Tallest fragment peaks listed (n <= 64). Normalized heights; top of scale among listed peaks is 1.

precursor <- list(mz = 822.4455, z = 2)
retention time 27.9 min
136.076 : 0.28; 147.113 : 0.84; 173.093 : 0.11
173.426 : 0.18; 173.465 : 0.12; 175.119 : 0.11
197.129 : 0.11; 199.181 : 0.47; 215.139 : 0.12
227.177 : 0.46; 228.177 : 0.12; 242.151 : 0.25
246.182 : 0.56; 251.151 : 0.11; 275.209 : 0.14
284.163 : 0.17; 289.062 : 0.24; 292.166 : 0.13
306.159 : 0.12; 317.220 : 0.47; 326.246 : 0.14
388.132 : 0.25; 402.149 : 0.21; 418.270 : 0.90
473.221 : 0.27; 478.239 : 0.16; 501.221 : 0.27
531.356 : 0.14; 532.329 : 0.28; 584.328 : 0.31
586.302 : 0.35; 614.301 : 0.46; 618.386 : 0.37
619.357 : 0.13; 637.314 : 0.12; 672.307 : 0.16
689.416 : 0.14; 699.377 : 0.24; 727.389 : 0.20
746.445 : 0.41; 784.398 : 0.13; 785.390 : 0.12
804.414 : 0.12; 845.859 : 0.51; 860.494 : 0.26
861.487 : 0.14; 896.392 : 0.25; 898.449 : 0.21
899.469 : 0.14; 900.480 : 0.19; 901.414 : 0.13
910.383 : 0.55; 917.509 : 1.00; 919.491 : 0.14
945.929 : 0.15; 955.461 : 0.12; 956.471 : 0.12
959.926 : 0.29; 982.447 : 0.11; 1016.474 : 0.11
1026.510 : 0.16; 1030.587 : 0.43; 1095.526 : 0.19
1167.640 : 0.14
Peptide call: IIVC[+47.9847]HLGNGASITAVK
Confidence: 0.90
Close rivals: -
Molecular formula: C70H122N20O23S
Calculated mass: 1642.8712 Da
Mass error: +3.2 ppm
Explained intensity: 64%
Backbone bonds with an ion: 14 of 15
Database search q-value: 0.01
Precursor neutral mass: 1642.876 Da
Explained peaks: 917.509 y10; 418.270 y4; 147.113 y1; 246.182 y2; 317.220 y3; 199.181 a2; 614.301 b5; 227.177 b2; 1030.587 y11; 746.445 y8; 618.386 y6; 586.302 a5; 584.328 y12²⁺; 860.494 y9; 388.132 int VC[+47.9847]H; 289.062 int C[+47.9847]H; 402.149 int C[+47.9847]HL; 898.449 b8; 727.389 b6; 1095.526 b11-H2O; 900.480 y10-NH3; 1026.510 b10; 478.239 b9²⁺; 1167.640 y12; 531.356 y5; 326.246 b3; 689.416 y7; 784.398 b7; 956.471 b9 iso1; 215.139 int IT; 955.461 b9; 197.129 int IT-H2O; 251.151 int HL; 173.093 int TA

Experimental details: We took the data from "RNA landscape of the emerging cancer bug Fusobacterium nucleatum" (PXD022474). Organism: Fusobacterium nucleatum subsp. nucleatum ATCC 23726. Experimental condition: strain: ATCC 23726. Protease used: trypsin. Spectra were recorded on Orbitrap Fusion using HCD fragmentation.